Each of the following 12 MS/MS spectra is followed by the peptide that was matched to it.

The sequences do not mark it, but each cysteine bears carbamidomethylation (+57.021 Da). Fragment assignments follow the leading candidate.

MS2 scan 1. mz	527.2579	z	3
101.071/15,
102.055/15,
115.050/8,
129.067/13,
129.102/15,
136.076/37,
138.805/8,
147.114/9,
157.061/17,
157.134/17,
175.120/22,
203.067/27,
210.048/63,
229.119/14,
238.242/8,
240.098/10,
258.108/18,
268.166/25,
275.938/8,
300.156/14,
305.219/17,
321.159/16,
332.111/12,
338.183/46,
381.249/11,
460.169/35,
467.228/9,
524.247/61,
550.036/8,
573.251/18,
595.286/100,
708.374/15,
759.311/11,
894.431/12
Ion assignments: 175.120: y1, 338.183: y2, 467.228: y3, 524.247: y4, 595.286: y5, 708.374: y6, 894.431: y8, 203.067: b2, 332.111: b3, 460.169: b4, 573.251: b5, 321.159: y2-NH3, 129.067: internal AG, 229.119: internal ID, 240.098: internal EQ-H2O, 258.108: internal EQ, 300.156: internal IDA, 101.071: immonium Q, 102.055: immonium E, 136.076: immonium Y
Match: SDEQIIDALAGEYR [0.99]
From protein: Polyribonucleotide nucleotidyltransferase (pnp, Q0KCT4); Precursor neutral mass: 1578.752 Da

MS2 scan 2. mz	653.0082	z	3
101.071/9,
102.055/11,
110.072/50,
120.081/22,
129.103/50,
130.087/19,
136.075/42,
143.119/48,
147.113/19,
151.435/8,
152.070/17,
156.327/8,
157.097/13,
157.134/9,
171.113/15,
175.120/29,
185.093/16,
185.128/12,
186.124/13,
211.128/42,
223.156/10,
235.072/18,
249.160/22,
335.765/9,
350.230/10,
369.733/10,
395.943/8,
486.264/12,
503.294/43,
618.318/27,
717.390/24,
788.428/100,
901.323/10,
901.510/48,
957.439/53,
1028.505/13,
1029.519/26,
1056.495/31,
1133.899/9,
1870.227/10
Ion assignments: 175.120: y1, 503.294: y4, 618.318: y5, 717.390: y6, 788.428: y7, 901.510: y8, 171.113: b2, 957.439: b9, 186.124: y3-H2O^2, 486.264: y4-NH3, 143.119: a2, 157.134: internal IA-CO, 185.128: internal IA, 102.055: immonium E
Match: GLNDRGETNVIAVDNLTR [0.90]
From protein: ADP-L-glycero-D-manno-heptose-6-epimerase (hldD, Q0KDH0); Precursor neutral mass: 1956.003 Da

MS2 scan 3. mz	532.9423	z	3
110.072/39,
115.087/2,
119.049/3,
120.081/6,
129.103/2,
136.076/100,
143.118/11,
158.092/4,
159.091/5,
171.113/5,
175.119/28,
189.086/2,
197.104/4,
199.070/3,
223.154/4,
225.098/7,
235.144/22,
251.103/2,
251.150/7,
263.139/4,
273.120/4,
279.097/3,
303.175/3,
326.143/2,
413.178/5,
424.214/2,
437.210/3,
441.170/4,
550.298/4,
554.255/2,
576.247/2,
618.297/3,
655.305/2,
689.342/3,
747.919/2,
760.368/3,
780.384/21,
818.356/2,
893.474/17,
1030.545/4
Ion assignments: 175.119: y1, 303.175: y2, 618.297: y4, 689.342: y5, 760.368: y6, 171.113: b2, 158.092: y1-NH3, 143.118: a2, 159.091: immonium W
Match: AVEPANAALAAWEQR [0.90]
Precursor neutral mass: 1595.805 Da

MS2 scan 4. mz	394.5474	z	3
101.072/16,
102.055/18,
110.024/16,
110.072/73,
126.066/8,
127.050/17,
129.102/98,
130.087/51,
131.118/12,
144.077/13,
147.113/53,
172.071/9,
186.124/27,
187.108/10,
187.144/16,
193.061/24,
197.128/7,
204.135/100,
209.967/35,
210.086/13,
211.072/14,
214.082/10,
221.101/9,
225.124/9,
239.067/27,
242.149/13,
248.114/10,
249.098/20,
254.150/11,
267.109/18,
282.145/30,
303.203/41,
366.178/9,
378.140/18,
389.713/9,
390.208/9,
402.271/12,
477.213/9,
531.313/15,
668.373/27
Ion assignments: 147.113: y1, 204.135: y2, 303.203: y3, 402.271: y4, 531.313: y5, 668.373: y6, 172.071: b2, 129.102: y1-H2O, 130.087: y1-NH3, 186.124: y2-H2O, 187.108: y2-NH3, 389.713: y7-H2O^2, 390.208: y7-NH3^2, 144.077: a2, 242.149: internal LQ, 249.098: internal HE-H2O, 267.109: internal HE, 366.178: internal HEV, 101.072: immonium Q, 102.055: immonium E, 110.072: immonium H
Match: NGTLQHEVVGK [0.99]
From protein: Small ribosomal subunit protein uS5 (rpsE, Q0K636); Precursor neutral mass: 1180.620 Da

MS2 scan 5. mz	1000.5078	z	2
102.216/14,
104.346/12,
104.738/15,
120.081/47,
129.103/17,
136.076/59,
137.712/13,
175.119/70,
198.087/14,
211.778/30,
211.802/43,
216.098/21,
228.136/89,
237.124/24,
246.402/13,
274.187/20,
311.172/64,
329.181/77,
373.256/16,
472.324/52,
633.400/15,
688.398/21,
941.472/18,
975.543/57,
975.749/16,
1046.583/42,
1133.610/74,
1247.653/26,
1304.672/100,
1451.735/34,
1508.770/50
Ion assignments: 175.119: y1, 274.187: y2, 373.256: y3, 472.324: y4, 688.398: y6, 975.543: y9, 1046.583: y10, 1133.610: y11, 1247.653: y12, 1304.672: y13, 1451.735: y14, 1508.770: y15, 228.136: b2, 329.181: b3, 311.172: b3-H2O, 198.087: internal NT-H2O, 216.098: internal NT, 120.081: immonium F, 136.076: immonium Y
Match: LNTYGFGNSASTVTDVVVR [0.99]
From protein: Bax inhibitor-1/YccA family protein (ftsI3, Q0K957); Precursor neutral mass: 1999.001 Da

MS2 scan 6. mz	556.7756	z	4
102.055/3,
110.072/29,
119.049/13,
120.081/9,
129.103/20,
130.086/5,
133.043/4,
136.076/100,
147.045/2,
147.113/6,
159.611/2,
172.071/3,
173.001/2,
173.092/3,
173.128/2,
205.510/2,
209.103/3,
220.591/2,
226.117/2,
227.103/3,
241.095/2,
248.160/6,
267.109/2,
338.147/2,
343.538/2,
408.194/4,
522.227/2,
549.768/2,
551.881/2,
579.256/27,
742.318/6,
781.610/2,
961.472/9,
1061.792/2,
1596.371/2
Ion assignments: 147.113: y1, 248.160: y2, 408.194: y3, 522.227: y4, 579.256: y5, 742.318: y6, 961.472: b8, 549.768: b9^2, 129.103: y1-H2O, 130.086: y1-NH3, 102.055: a1, 172.071: internal GN, 209.103: internal HA, 267.109: internal EH, 338.147: internal EHA, 110.072: immonium H, 120.081: immonium F, 133.043: immonium C(cam), 136.076: immonium Y
Match: ERGFTLQEHALSLYGNCTK [0.90]
From protein: Ferric uptake regulation protein (fur, Q0K703); Precursor neutral mass: 2223.073 Da

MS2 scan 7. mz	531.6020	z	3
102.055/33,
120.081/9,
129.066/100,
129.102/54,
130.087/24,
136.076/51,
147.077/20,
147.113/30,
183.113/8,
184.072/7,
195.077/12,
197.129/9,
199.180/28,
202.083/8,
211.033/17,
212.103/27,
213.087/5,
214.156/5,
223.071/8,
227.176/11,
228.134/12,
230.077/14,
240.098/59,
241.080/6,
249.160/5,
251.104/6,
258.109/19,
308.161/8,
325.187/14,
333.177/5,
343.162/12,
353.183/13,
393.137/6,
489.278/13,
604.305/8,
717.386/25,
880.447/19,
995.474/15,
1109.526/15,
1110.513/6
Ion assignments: 147.113: y1, 333.177: y3, 489.278: y4, 604.305: y5, 717.386: y6, 880.447: y7, 995.474: y8, 1109.526: y9, 258.109: b2, 129.102: y1-H2O, 130.087: y1-NH3, 240.098: b2-H2O, 241.080: b2-NH3, 353.183: b3-H2O, 102.055: a1, 199.180: internal IL-CO, 202.083: internal ND-CO, 227.176: internal IL, 228.134: internal LN, 230.077: internal ND, 343.162: internal LND, 393.137: internal NDY, 136.076: immonium Y
Match: EQILNDYLDRGEK [0.99]
From protein: Transcription termination/antitermination protein NusA (nusA, Q0K9B8); Precursor neutral mass: 1591.784 Da

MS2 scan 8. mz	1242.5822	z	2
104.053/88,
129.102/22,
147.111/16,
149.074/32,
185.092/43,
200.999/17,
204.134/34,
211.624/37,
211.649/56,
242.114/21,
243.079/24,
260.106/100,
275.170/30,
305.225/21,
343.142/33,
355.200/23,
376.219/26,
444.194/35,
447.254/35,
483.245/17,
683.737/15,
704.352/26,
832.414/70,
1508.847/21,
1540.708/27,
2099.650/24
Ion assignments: 147.111: y1, 204.134: y2, 275.170: y3, 376.219: y4, 447.254: y5, 704.352: y8, 832.414: y10, 1540.708: y16, 260.106: b2, 129.102: y1-H2O, 243.079: b2-NH3, 343.142: b3-H2O, 444.194: b4-H2O, 185.092: internal PS, 242.114: internal PSG, 104.053: immonium M
Match: MQTTPSGLQYEDTTVGAGAEATAGK [0.90]
From protein: Peptidyl-prolyl cis-trans isomerase (H16_A2790, Q0K802); Precursor neutral mass: 2483.150 Da

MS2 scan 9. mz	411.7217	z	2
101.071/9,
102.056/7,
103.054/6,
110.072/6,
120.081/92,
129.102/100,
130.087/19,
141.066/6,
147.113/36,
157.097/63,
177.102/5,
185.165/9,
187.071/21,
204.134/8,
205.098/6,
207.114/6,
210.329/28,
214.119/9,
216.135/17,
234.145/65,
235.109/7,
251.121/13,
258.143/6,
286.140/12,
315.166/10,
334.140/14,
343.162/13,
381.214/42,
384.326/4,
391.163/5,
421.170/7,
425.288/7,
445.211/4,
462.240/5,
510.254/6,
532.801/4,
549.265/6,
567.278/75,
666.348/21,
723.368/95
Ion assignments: 147.113: y1, 234.145: y2, 381.214: y3, 510.254: y4, 567.278: y5, 666.348: y6, 723.368: y7, 157.097: b2, 130.087: y1-NH3, 216.135: y2-H2O, 549.265: y5-H2O, 129.102: a2, 187.071: internal GE, 207.114: internal FS-CO, 214.119: internal GVG, 235.109: internal FS, 286.140: internal VGE, 334.140: internal GEF, 343.162: internal GVGE, 421.170: internal GEFS, 102.056: immonium E, 120.081: immonium F
Match: VGVGEFSK [0.99]
From protein: Insulinase family protein (H16_A0364, Q0KEQ6); Precursor neutral mass: 821.429 Da

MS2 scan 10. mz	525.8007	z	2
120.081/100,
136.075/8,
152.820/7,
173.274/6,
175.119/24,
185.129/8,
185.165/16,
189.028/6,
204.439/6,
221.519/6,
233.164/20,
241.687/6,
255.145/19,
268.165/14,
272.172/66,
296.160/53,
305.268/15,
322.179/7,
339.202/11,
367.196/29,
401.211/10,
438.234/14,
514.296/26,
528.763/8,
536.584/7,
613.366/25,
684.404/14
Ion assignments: 175.119: y1, 272.172: y2, 401.211: y3, 514.296: y4, 613.366: y5, 684.404: y6, 296.160: b3, 367.196: b4, 438.234: b5, 255.145: y2-NH3, 268.165: a3, 339.202: a4, 185.129: internal AL
Match: [Gln->pyro-Glu]-QALAAVIEPR [0.99]
From protein: Cell division protein FtsA (ftsA, Q0K6M8); Precursor neutral mass: 1049.587 Da

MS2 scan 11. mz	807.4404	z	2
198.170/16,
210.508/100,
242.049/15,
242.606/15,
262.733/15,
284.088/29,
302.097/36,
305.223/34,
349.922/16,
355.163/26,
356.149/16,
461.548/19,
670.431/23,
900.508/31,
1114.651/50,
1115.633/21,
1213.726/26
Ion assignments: 670.431: y6, 900.508: y8, 1114.651: y10, 1213.726: y11, 302.097: b3, 284.088: b3-H2O
Match: EGDVVTLETPALTLR [0.90]
Precursor neutral mass: 1612.866 Da

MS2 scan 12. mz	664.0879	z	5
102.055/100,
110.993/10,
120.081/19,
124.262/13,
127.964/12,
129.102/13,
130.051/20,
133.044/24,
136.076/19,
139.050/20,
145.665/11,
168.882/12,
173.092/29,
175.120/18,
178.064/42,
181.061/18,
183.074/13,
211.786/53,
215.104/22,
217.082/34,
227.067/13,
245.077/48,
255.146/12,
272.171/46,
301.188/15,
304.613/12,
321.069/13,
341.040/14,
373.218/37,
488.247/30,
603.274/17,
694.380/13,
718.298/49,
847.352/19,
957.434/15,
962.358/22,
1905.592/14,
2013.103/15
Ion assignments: 175.120: y1, 272.171: y2, 373.218: y3, 488.247: y4, 603.274: y5, 718.298: y6, 847.352: y7, 962.358: y8, 255.146: y2-NH3, 183.074: b2-H2O, 102.055: a1, 173.092: a2, 215.104: internal VD, 217.082: internal DT, 227.067: internal DE-H2O, 245.077: internal DE
Match: EATAEEIEHGHAHGASGVEVVDEDEDDDTPR [0.90]
Precursor neutral mass: 3315.403 Da

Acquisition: Sampled organism(s): Cupriavidus necator H16. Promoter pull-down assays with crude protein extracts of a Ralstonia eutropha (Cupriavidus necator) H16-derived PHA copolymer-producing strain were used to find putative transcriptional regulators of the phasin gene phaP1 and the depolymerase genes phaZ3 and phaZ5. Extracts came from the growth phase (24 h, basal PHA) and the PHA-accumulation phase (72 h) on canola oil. Protease used: trypsin. The instrument in this experiment was Q Exactive HF. The peak lists were processed by MaxQuant, which moves fragments of known charge to their 1+ m/z.